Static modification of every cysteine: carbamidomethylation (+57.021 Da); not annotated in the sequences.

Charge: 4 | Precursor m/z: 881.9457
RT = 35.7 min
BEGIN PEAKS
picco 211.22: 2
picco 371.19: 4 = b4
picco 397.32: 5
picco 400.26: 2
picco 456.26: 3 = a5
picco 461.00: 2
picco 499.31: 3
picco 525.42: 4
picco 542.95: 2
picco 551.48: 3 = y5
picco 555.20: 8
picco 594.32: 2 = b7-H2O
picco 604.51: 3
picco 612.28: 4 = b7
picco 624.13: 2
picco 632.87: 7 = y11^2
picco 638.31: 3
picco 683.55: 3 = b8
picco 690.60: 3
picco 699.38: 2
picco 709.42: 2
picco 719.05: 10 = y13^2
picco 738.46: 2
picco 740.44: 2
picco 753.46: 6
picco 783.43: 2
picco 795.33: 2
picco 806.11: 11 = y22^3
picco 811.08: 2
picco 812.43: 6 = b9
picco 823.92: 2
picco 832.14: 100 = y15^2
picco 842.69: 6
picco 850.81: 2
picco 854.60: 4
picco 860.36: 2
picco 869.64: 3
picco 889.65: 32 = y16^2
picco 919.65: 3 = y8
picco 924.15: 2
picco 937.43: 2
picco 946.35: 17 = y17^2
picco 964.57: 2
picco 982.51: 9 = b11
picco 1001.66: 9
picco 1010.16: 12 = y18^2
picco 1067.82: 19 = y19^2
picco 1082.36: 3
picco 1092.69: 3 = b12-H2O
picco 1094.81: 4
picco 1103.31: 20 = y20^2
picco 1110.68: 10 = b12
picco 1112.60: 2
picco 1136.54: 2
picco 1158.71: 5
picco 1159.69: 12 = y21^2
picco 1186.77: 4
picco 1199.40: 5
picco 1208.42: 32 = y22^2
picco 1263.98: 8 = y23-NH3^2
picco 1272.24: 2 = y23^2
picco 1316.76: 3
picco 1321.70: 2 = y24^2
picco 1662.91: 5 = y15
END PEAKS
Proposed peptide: ALGEIGAAEAVQPLADQLDPEGDTEDLVRPHAAR - 99%
Modifications: none; Molecular formula: C150H242N44O54; Precursor error: -0.2 ppm; Explained intensity: 74%; Cleavages seen: 18 of 33; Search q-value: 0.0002; Precursor neutral mass: 3523.754 Da; Order not shown by the fragments: A1-E4, I5-A7, P20-E21, G22-D23, T24-D26, L27-R29, P30-R34

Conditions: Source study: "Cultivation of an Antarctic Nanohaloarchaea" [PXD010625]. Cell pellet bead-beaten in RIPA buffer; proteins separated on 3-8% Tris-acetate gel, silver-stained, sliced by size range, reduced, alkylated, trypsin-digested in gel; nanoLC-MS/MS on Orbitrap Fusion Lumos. Experimental condition: run type: fraction series; organism: Candidatus Nanohaloarchaeum antarcticus with Halorubrum lacusprofundi (enrichment co-culture); material: cells (whole cell protein extract); extract: SDS-PAGE gel slice, in-gel trypsin digest; fraction: gel slice 52-95 kDa. Peptides were produced with trypsin as the protease. The instrument in this experiment was Orbitrap Fusion Lumos. Expect fragment mass errors of up to 0.5 m/z.